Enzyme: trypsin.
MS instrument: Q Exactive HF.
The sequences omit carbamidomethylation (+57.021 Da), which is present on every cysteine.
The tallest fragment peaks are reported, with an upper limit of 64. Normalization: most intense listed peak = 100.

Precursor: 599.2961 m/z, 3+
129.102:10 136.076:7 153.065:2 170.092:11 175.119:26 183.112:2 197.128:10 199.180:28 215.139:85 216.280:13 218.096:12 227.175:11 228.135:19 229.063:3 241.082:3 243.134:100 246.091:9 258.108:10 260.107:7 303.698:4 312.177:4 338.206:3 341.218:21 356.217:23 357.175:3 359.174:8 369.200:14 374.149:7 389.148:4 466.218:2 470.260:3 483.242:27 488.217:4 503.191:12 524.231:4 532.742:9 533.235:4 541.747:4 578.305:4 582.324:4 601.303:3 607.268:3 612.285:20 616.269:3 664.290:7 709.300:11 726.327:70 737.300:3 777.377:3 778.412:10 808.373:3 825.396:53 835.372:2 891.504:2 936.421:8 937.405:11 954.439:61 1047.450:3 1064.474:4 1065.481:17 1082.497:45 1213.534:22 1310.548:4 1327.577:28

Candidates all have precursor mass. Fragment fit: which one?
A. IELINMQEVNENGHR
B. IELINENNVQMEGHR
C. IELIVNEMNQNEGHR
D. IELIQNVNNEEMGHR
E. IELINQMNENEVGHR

A.

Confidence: 99%
Ions assigned: y1 = 175.12, internal LI-CO = 199.18, a2 = 215.14, internal NM-CO = 218.10, internal LI = 227.18, internal IN = 228.14, b2 = 243.13, internal NM = 246.09, internal QE = 258.11, internal MQ = 260.11, y2 = 312.18, b3-H2O = 338.21, internal LIN = 341.22, b3 = 356.22, internal QEV = 357.18, internal INM = 359.17, y3 = 369.20, internal NMQ = 374.15, internal MQE = 389.15, y4-NH3 = 466.22, internal ELIN = 470.26, y4 = 483.24, internal MQEV = 488.22, internal NMQE = 503.19, y9-H2O²⁺ = 532.74, y9-NH3²⁺ = 533.24, y9²⁺ = 541.75, y10²⁺ = 607.27, y5 = 612.29, y11²⁺ = 664.29, y6-NH3 = 709.30, y6 = 726.33, y13²⁺ = 777.38, y7-NH3 = 808.37, y7 = 825.40, y8-H2O = 936.42, y8-NH3 = 937.41, y8 = 954.44, y9-H2O = 1064.47, y9-NH3 = 1065.48, y9 = 1082.50, y10 = 1213.53, y11-NH3 = 1310.55, y11 = 1327.58